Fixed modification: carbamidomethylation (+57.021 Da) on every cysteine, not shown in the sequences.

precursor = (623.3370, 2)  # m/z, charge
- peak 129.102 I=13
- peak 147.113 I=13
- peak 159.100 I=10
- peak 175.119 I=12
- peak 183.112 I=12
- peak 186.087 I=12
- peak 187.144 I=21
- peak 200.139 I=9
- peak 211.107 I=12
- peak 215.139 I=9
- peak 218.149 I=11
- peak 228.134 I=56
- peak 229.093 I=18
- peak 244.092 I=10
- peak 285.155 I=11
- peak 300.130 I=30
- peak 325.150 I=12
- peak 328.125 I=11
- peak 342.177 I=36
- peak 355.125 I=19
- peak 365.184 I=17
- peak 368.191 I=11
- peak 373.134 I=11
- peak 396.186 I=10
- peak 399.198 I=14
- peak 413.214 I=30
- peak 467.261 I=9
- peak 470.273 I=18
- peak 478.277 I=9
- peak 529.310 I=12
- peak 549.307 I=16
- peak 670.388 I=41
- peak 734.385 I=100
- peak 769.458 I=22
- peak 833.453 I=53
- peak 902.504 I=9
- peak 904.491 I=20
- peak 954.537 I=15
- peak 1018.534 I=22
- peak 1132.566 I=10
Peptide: INNAVGQALM[+15.9949]AK
Probability correct: 99%
Modified residues: oxidation on M10
Elemental formula: C52H92N16O17S
Calculated monoisotopic mass: 1244.6547 Da
Mass error: +3.8 ppm
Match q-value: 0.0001
Order not shown by the fragments: G6-Q7, A8-L9
Fragment matches: 129.102 [y1-H2O], 147.113 [y1], 186.087 [internal NA], 200.139 [a2], 211.107 [b2-NH3], 218.149 [y2], 228.134 [b2], 229.093 [internal NN], 285.155 [internal NAV], 300.130 [internal NNA], 325.150 [b3-NH3], 342.177 [b3], 365.184 [y3], 396.186 [b4-NH3], 399.198 [internal NNAV], 413.214 [b4], 549.307 [y5], 670.388 [y7-CH4SO], 734.385 [y7], 769.458 [y8-CH4SO], 833.453 [y8], 904.491 [y9], 954.537 [y10-CH4SO], 1018.534 [y10], 1132.566 [y11]

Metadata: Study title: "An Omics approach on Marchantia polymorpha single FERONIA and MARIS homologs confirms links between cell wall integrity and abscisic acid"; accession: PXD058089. The origin of the sample is Marchantia polymorpha. The sample: run type: fraction series; material: thallus with rhizoids; pooled conditions: Tak-1, Tak-2, Mpfer-1, Mpmri-1; extract: strong cation exchange fractionation; fraction: SCX fraction 5. Protease for the digest: trypsin. Instrument used: Q Exactive Plus. Fragmentation used: HCD.